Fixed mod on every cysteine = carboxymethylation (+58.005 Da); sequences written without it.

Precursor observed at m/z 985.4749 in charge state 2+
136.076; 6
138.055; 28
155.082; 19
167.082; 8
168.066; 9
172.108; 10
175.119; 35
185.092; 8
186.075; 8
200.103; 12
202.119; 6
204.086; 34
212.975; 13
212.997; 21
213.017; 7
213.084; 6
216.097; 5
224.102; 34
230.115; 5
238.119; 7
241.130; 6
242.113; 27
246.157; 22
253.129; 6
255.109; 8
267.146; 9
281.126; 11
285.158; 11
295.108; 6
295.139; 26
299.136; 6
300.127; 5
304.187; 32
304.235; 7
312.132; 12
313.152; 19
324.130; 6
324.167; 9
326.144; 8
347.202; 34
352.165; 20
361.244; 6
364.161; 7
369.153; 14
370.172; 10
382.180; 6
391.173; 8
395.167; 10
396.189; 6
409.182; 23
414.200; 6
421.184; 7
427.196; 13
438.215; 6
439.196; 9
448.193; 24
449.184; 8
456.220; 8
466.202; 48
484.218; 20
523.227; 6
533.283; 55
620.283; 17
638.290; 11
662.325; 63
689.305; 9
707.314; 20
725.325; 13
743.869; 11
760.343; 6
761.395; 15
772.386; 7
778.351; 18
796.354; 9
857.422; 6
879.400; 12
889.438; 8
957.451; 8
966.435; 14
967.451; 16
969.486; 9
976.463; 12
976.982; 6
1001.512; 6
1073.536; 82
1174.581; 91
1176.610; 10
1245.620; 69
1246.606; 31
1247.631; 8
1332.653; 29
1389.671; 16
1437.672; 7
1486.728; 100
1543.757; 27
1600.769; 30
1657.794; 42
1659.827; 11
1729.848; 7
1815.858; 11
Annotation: {"b2": 155.082, "internal-PS-H2O": 167.082, "y1": 175.119, "internal-PS": 185.092, "internal-SAG": 216.097, "b3-H2O": 224.102, "b3": 242.113, "y2": 246.157, "a4": 285.158, "b4-H2O": 295.139, "internal-GPGS": 299.136, "b4": 313.152, "y3": 347.202, "b5-H2O": 352.165, "b5": 370.172, "b6-H2O": 409.182, "internal-TSPQ": 414.200, "b6": 427.196, "a7": 456.220, "b7-H2O": 466.202, "b7": 484.218, "y4": 533.283, "b9-H2O": 620.283, "b9": 638.290, "y5": 662.325, "b10-H2O": 707.314, "b10": 725.325, "y14^2": 743.869, "y6": 761.395, "y15^2": 772.386, "b11-H2O": 778.351, "b11": 796.354, "b12-H2O": 879.400, "b13-H2O": 966.435, "y8-NH3": 969.486, "prec-H2O^2": 976.463, "y9": 1073.536, "y10": 1174.581, "y11": 1245.620, "y12": 1332.653, "y13": 1389.671, "b17": 1437.672, "y14": 1486.728, "y15": 1543.757, "y16": 1600.769, "y17": 1657.794, "y19": 1815.858}
Putative peptide: GPSAGGGPGSATSPQVEWTAR
Probability: 0.99
Also possible: none found
PTMs: none
Molecular formula: C83H128N26O30
Monoisotopic mass: 1968.9290 Da
Mass error: +3.2 ppm
Intensity explained: 69%
Bonds covered: 17 of 20
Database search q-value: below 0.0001
Source protein: Myosin heavy chain 14 (MYH14, A0A2R8M2K5)
Precursor neutral mass: 1968.935 Da
Residues the ladder does not order: G1-P2, S13-Q15

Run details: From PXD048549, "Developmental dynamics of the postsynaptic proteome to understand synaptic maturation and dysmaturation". Species in the dataset: Callithrix jacchus and Mus musculus. Digestion was done with trypsin. These are HCD spectra acquired on Q Exactive HF-X.